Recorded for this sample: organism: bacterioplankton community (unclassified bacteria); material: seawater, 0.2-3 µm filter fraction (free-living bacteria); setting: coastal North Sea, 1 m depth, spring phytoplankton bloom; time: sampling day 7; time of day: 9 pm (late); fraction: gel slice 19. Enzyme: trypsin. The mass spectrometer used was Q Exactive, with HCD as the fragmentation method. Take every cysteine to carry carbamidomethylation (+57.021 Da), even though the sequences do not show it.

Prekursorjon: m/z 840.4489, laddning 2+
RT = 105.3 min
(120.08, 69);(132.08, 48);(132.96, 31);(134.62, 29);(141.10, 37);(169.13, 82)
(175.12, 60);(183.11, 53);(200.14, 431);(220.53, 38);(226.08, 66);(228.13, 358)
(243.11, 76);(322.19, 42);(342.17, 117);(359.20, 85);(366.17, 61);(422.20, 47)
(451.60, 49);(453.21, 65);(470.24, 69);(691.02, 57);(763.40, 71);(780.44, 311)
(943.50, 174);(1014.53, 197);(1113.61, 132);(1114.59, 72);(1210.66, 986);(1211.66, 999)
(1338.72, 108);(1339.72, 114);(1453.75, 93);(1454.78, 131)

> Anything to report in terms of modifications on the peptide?
None to report.

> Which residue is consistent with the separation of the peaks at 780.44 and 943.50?
Difference 163.06, in line with tyrosine (Y) (residue mass 163.06).

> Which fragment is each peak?
175.12 y(1), 322.19 y(2), 780.44 y(6), 943.50 y(7), 1014.53 y(8), 1113.61 y(9), 1210.66 y(10), 1338.72 y(11), 228.13 b(2), 342.17 b(3), 470.24 b(4), 453.21 b(4)-NH3, 200.14 a(2), 243.11 int NQ, 120.08 immonium F, 1211.66 y(10) iso1, 1339.72 y(11) iso1

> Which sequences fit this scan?
NINQPVAYPIFTFR
Confidence: 99%

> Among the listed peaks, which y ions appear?
y1, y2, y6, y7, y8, y9, y10 and y11.